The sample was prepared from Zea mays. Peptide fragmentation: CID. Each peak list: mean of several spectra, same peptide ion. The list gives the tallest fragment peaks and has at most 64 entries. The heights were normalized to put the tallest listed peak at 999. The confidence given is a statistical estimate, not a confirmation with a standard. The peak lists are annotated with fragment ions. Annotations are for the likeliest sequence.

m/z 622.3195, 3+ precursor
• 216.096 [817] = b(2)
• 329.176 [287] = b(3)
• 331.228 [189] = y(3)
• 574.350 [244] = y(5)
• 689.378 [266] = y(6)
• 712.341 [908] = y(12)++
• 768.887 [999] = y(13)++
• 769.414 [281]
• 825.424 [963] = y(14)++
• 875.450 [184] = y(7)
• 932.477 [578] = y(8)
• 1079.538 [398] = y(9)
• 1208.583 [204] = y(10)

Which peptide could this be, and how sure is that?
SQILSQEFGWDKDLAK
Confidence: near certain

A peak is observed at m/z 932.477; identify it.
The annotation at m/z 932.477 is y(8), which stands for the last 8 residues (GWDKDLAK), charge 1+.